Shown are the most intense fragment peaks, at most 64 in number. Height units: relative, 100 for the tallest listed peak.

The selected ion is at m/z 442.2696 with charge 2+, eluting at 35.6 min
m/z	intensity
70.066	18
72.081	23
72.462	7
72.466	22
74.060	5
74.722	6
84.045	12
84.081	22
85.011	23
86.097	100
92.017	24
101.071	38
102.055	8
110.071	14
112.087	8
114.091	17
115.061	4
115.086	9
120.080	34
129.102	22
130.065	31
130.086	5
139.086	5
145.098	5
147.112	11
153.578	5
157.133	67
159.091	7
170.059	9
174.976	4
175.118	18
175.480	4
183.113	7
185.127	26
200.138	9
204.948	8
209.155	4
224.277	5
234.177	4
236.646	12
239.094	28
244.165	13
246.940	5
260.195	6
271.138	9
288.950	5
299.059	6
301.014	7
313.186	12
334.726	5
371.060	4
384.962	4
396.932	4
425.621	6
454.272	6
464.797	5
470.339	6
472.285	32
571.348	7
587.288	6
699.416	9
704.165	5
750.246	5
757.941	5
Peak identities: 175.12 is y1 +R | 472.29 is y4 +PTV | 236.65 is y4++ | 571.35 is y5 +V | 699.42 is y6 +Q | 185.13 is b2 +AL | 313.19 is b3 +Q | 454.27 is y4-H2O | 157.13 is a2 | 70.07 is imm P | 72.08 is imm V | 74.06 is imm T | 84.05 is imm Q-NH3 | 86.10 is imm L/I | 101.07 is imm Q | 112.09 is imm R-NH3
What it could be:
#1 ALQVPTVR: 0.95
Modifications: none; Formula: C39H70N12O11; Mass error: -4.6 ppm; Intensity explained: 46%; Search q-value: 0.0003; Species: Nitrospira moscoviensis; Measured neutral mass: 882.525 Da; Residues whose order the peaks leave open: A1-L2, P5-V7

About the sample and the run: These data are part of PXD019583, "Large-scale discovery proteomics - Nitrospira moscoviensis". Sample species: Nitrospira moscoviensis. Soluble proteins: bead/sonication lysis, TCA precipitation, urea, DTT/IAM, trypsin, high pH RP fractionation (8 fractions). Membranes: French press, ultracentrifugation, DDM solubilisation, LysC/trypsin/chymotrypsin digests, Oasis HLB. Nano-LC DDA on Q Exactive Plus, duplicate injections. The enzyme used for digestion was trypsin.